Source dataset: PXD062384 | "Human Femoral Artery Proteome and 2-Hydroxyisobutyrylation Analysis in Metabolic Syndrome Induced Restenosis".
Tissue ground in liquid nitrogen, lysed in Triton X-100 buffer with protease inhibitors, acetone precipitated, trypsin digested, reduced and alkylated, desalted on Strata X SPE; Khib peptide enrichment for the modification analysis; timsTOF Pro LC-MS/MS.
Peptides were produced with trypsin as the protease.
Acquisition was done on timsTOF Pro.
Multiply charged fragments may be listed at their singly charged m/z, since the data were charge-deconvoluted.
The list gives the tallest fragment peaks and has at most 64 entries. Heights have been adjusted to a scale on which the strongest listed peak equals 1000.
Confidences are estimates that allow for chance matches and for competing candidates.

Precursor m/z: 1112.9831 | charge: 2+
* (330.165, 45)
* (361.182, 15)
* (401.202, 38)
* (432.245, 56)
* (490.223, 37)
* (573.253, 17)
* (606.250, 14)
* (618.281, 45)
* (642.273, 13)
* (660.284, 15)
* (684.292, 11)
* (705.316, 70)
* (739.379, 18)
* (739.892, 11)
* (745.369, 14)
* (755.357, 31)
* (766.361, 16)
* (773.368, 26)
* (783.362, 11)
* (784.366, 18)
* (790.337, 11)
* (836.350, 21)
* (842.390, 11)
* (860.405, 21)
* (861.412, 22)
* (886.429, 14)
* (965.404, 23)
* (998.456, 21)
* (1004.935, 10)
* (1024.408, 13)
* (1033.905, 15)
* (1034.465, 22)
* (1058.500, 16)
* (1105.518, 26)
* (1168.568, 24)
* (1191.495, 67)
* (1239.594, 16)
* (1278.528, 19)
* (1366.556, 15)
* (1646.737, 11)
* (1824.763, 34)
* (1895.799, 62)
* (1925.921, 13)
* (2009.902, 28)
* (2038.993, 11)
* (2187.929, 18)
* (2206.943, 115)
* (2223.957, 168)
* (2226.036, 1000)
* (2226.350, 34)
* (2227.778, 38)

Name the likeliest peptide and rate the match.
TDLAN(+0.98)GSLSSSPEEMSGAEEGR
Confidence: 98%
Could also be: none

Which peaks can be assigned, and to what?
330.165  b3
361.182  y3
401.202  b4
490.223  y4
573.253  b6
618.281  y6
642.273  b7-H2O
660.284  b7
705.316  y7
745.369  a8
755.357  b8-H2O
773.368  b8
836.350  y8
842.390  b9-H2O
860.405  b9
861.412  b9 13C
965.404  y9
1004.935  y20++
1034.465  b11
1191.495  y11
1278.528  y12
1824.763  y18
1895.799  y19

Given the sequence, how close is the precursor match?
Calc. m/z 1112.9792, error +3.5 ppm.